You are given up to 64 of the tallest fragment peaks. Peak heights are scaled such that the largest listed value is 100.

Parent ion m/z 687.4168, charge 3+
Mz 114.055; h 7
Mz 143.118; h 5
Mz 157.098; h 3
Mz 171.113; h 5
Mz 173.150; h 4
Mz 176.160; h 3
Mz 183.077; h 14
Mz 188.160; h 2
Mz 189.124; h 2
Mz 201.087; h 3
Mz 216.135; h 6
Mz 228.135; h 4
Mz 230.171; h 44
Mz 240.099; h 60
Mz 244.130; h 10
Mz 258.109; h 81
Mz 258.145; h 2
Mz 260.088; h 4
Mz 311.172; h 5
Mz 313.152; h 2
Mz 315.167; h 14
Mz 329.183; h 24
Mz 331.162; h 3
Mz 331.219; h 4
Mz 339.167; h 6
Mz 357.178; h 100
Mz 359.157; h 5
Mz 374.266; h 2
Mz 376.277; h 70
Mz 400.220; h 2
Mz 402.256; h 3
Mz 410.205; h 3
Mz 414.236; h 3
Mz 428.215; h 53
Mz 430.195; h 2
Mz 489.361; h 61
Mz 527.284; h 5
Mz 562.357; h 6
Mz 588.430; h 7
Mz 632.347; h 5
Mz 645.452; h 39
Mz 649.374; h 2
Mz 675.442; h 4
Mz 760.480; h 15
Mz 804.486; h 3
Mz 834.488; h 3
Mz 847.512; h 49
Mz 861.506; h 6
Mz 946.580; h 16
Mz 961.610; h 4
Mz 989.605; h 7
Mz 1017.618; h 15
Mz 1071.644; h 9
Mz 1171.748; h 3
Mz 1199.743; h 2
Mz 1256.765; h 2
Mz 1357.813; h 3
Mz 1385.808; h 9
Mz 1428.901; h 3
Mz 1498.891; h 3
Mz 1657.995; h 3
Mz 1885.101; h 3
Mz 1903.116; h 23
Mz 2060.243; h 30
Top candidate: [TMT6plex]-TATEK[TMT6plex]PLGELWK[TMT6plex]
Match probability: 99%
Molecular formula: C87[13C]12H161N18[15N]3O25
Monoisotopic mass: 2059.2286 Da
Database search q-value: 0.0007
Organism: Homo sapiens
Measured neutral mass: 2059.229 Da
Order not shown by the fragments: T3-E4, P6-L7
Marked peaks:
376.277  y1
230.171  intact tag
2060.243  p
1071.644  y7
1385.808  b9
989.605  b5
562.357  y2
861.506  y5
632.347  b4
331.219  b1
675.442  y3
961.610  a5
1428.901  y8
1357.813  a9
1171.748  a7
402.256  b2
1498.891  b10
804.486  y4
1199.743  b7
1256.765  b8

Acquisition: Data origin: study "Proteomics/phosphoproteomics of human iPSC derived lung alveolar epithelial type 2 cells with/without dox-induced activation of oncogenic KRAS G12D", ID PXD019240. The sample derives from Homo sapiens. Sample details: strain: iPSC line with NKX2-1 GFP and SFTPC tdTomato reporters; material: iPSC-derived alveolar epithelial type 2 cells; genotype: doxycycline-inducible KRAS G12D in AAVS1; extract: whole proteome; tmt mix: doxycycline vs vehicle. Digestion: trypsin. Instrument for these spectra: Q Exactive HF-X. Fragment m/z values are singly charged equivalents where a charge could be assigned, and as recorded otherwise.